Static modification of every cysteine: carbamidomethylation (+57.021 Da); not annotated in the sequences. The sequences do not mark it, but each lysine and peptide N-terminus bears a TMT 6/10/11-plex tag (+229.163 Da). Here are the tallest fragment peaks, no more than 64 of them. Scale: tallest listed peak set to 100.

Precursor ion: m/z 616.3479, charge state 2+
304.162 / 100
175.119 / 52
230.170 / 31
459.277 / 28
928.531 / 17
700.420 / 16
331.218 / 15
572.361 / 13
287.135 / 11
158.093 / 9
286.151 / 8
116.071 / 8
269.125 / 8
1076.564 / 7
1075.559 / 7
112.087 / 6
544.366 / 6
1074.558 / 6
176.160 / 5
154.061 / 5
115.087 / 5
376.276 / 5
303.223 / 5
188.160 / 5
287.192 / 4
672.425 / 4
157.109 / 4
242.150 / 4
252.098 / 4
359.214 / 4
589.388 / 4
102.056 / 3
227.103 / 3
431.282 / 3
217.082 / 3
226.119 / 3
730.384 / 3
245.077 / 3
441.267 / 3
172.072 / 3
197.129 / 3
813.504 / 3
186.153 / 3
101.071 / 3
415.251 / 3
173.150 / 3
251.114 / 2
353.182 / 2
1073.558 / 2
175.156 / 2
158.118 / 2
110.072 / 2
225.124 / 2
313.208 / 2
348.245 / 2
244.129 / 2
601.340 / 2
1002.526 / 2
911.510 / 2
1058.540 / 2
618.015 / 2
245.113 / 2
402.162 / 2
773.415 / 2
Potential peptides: {"TQLQLDER": 0.99}
PTMs: only the fixed ones
Bond coverage: 7 of 7
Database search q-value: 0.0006
Protein match: Tricarboxylate transport protein, mitochondrial (Slc25a1, Q8JZU2)
Taxon: Mus musculus
Order taken from the database: none
Marked peaks:
m/z 101.07: Imm-Q
m/z 102.06: Imm-E
m/z 112.09: Imm-R-NH3
m/z 157.11: y1-H2O
m/z 158.09: y1-NH3
m/z 175.12: y1
m/z 217.08: int DE-CO
m/z 230.17: tag ion
m/z 242.15: int QL
m/z 245.08: int DE
m/z 286.15: y2-H2O
m/z 287.14: y2-NH3
m/z 303.22: a1
m/z 304.16: y2
m/z 331.22: b1
m/z 402.16: y3-NH3
m/z 431.28: a2
m/z 441.27: b2-H2O
m/z 459.28: b2
m/z 544.37: a3
m/z 572.36: b3
m/z 672.43: a4
m/z 700.42: b4
m/z 773.42: y6
m/z 813.50: b5
m/z 911.51: b6-NH3
m/z 928.53: b6

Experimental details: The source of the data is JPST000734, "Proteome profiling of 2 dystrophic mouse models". The sample under study is from Mus musculus. Conditions of this sample: strain: C57BL/6 background; material: tibialis anterior muscle; health: mixed: healthy and Duchenne muscular dystrophy models; time: 80 weeks of age; multiplexed genotypes: wild type, mdx, mdx52 (3 mice each); fraction: IEF fraction 44. Peptides were generated by digestion with trypsin. The fragmentation method was HCD, and the measurements were made on Q Exactive.